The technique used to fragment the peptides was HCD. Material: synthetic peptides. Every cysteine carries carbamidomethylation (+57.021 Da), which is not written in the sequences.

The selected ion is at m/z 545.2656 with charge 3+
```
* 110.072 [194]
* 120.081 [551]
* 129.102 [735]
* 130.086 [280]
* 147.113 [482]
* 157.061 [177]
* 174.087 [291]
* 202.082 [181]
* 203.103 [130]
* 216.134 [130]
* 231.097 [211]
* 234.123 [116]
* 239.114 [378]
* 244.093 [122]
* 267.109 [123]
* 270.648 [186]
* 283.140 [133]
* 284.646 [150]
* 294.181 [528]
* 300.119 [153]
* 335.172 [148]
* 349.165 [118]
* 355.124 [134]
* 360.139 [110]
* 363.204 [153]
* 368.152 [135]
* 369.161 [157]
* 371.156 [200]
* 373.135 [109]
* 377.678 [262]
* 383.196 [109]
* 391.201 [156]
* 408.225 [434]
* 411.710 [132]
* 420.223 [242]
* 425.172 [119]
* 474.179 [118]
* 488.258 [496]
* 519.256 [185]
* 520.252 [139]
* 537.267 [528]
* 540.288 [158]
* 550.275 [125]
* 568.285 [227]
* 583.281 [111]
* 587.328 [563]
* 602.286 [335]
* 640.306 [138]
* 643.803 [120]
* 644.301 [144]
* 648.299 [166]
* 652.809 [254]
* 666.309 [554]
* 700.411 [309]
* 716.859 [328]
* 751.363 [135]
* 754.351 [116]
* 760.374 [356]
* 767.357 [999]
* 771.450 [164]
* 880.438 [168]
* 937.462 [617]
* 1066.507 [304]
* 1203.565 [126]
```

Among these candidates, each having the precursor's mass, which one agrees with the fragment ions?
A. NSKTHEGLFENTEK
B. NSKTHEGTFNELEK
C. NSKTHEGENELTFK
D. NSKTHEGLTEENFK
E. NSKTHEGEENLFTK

D fits best. Per candidate, the matched b and y ions number 16 for A, 15 for B, 16 for C, 20 for D and 15 for E.

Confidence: secure, 99%
Peak annotations:
110.072: H immonium
120.081: F immonium
129.102: y1-H2O
130.086: y1-NH3
147.113: y1
174.087: a2
202.082: b2
203.103: internal-TE-CO
216.134: internal-SK
231.097: internal-TE
239.114: internal-TH
244.093: internal-EN
267.109: internal-HE
284.646: b5++
294.181: y2
349.165: b6++
355.124: internal-EEN-H2O
360.139: internal-TEE
369.161: b7-NH3++
373.135: internal-EEN
377.678: b7++
391.201: y3-NH3
408.225: y3
519.256: y4-H2O
537.267: y4
540.288: a5
550.275: b5-H2O
568.285: b5
602.286: y10++
643.803: y11-H2O++
644.301: y11-NH3++
648.299: y5-H2O
652.809: y11++
666.309: y5
716.859: y12++
751.363: y13-H2O++
754.351: b7
760.374: y13++
767.357: y6
880.438: y7
937.462: y8
1066.507: y9
1203.565: y10